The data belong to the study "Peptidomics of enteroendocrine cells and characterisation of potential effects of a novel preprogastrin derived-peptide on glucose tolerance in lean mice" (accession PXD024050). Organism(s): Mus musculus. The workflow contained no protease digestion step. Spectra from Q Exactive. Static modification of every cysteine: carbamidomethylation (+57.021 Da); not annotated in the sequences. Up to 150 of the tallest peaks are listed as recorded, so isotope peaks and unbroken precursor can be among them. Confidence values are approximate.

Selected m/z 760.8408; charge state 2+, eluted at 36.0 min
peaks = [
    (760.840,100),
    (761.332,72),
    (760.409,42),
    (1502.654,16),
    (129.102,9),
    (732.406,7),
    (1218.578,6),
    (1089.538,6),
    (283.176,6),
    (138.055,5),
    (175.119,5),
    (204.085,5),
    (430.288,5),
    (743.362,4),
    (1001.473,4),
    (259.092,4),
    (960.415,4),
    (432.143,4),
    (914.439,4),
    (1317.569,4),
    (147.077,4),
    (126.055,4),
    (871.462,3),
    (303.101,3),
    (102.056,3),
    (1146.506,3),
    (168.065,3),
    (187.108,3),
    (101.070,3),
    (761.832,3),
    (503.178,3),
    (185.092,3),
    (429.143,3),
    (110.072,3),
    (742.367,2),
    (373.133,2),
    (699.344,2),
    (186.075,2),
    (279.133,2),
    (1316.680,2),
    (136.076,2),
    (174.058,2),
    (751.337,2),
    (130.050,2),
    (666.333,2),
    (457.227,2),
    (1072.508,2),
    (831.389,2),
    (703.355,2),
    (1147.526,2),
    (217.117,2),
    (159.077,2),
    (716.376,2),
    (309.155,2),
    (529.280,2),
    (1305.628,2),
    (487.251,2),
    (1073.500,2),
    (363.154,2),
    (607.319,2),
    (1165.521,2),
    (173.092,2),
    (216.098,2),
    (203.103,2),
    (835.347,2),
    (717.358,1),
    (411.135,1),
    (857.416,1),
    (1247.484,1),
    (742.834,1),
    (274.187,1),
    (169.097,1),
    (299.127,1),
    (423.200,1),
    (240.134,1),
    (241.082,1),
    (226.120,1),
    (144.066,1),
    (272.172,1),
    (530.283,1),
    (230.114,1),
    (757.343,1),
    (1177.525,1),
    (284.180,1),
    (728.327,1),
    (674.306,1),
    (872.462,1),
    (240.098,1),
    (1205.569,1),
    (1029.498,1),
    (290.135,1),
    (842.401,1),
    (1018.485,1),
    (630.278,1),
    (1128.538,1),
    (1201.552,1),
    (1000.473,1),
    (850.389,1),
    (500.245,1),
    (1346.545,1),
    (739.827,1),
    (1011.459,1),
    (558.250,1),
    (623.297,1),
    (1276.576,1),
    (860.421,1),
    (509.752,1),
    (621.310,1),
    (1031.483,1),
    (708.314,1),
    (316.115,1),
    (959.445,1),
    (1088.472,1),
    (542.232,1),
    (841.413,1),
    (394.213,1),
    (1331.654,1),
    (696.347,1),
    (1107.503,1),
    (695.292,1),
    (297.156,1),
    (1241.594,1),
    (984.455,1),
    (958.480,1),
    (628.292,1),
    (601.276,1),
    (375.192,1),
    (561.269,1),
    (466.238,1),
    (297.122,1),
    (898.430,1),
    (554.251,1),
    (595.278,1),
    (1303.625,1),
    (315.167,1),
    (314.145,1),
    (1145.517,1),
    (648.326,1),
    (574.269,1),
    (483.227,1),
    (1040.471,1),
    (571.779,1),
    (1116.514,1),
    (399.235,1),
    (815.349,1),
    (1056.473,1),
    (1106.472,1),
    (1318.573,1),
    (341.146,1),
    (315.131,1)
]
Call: [Acetyl]-MEEASGSAGNDRVR (near certain, 99%)
Modifications: acetylation on the N-terminus; Theoretical neutral mass: 1519.6685 Da; Precursor error: -1.0 ppm; Explained intensity: 34%; Backbone bonds with an ion: 10 of 13; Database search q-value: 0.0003; Protein's organism: Mus musculus; Residues whose order the peaks leave open: G6-S7, G9-D11
Ion assignments: 102.056 imm E, 174.058 b1, 175.119 y1, 216.098 ASG internal, 274.187 y2, 303.101 b2, 394.213 y7²⁺, 430.288 y3, 432.143 b3, 457.227 y9-H2O²⁺, 466.238 y9²⁺, 503.178 b4, 509.752 y10²⁺, 601.276 y12-NH3²⁺, 674.306 y13²⁺, 699.344 y6-NH3, 716.376 y6, 760.840 precursor²⁺, 857.416 y8-NH3, 914.439 y9-NH3, 1000.473 y10-H2O, 1001.473 y10-NH3, 1018.485 y10, 1072.508 y11-NH3, 1089.538 y11, 1201.552 y12-NH3, 1218.578 y12, 1247.484 b12, 1318.573 a13, 1346.545 b13